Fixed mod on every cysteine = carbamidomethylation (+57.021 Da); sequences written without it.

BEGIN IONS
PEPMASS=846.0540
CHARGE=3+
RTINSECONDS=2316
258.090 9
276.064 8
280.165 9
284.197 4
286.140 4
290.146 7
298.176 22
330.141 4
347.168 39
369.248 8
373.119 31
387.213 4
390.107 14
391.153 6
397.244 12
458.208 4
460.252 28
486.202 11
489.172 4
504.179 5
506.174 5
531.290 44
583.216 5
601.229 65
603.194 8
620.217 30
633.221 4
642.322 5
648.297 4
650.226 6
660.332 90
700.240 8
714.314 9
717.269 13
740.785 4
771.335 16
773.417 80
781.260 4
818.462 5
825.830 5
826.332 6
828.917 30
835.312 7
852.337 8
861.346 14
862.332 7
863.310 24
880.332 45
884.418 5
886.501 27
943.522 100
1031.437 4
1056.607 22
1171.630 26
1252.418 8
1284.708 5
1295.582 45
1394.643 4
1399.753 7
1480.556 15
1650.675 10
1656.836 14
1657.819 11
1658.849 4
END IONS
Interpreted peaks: internal PC (258.090), internal CD (276.064), internal LGL (284.197), internal DLG (286.140), y2 (290.146), y3-17 (330.141), y3 (347.168), internal PCD (373.119), y7^2+ (387.213), internal CDN (390.107), y4 (460.252), internal PCDL (486.202), internal CDLD (504.179), b4 (506.174), y5 (531.290), internal PCDLD (601.229), b5-17 (603.194), b5 (620.217), y6-18 (642.322), y6 (660.332), b6-17 (700.240), internal PCDLDL (714.314), b6 (717.269), y7 (773.417), y15^2+ (828.917), a7 (852.337), b7-18 (862.332), b7-17 (863.310), b7 (880.332), y8 (886.501), y9 (943.522), y10 (1056.607), y11 (1171.630), y12 (1284.708), y13 (1399.753), b12 (1480.556), b14 (1650.675), y15 (1656.836)
Top hit: MVCDNPYPCDLDLGLIEAIGDR
How sure: confident
PTMs: only the fixed ones; Chemical formula: C107H170N28O37S3; Theoretical neutral mass: 2535.1444 Da; Precursor error: -1.7 ppm; Matched intensity: 79%; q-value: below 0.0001; Neutral mass: 2535.140 Da; Residues the ladder does not order: M1-D4, P8-C9, D21-R22

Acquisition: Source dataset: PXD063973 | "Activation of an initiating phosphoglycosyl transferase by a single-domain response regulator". The specimen is from Myxococcus xanthus DK 1622. Proteins were cut into peptides with trypsin. These are HCD spectra acquired on Orbitrap Exploris 480.